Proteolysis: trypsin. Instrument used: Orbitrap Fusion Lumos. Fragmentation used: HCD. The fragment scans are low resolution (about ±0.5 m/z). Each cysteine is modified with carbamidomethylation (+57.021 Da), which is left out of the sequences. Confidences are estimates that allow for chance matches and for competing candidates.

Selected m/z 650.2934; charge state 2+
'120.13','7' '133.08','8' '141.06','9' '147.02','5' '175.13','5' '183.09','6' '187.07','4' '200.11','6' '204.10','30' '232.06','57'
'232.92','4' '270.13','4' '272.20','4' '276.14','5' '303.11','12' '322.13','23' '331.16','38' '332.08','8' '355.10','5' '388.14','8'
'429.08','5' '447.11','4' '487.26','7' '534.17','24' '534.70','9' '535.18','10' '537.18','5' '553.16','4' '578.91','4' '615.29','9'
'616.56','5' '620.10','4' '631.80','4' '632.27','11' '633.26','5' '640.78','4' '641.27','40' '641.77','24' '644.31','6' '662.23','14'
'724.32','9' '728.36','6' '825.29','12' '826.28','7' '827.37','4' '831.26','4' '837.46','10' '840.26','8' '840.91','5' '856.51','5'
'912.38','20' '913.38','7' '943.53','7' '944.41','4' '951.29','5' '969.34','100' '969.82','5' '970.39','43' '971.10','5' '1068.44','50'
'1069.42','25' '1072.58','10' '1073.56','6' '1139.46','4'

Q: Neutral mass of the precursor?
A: The expression (m/z − 1.00728) × 2 evaluates to 1298.572 Da.

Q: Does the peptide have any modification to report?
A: No.

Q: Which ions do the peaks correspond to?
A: 175.13 y1+ | 322.13 y2+ | 534.17 y4+ | 662.23 y5+ | 825.29 y6+ | 912.38 y7+ | 969.34 y8+ | 1068.44 y9+ | 534.70 y9++ | 1139.46 y10+ | 232.06 b2+ | 331.16 b3+ | 388.14 b4+ | 644.31 y5-H2O+ | 951.29 y8-H2O+ | 620.10 b6-H2O+ | 133.08 a1+ | 204.10 a2+ | 303.11 a3+ | 447.11 a5+ | 641.27 parent-H2O++ | 120.13 imm(F) | 826.28 y6+ iso1 | 913.38 y7+ iso1 | 1069.42 y9+ iso1

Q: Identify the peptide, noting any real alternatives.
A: CAVGSYQPDFR 0.99

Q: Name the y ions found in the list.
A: y1, y2, y4, y5, y6, y7, y8, y9 and y10.

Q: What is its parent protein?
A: Signal peptide, CUB and EGF-like domain-containing protein 3 (Scube3, Q66PY1), residues 765 to 775.

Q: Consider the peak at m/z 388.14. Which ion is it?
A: The ion b4+ gives the peak at m/z 388.14; it corresponds to the first 4 residues (CAVG), charge 1+.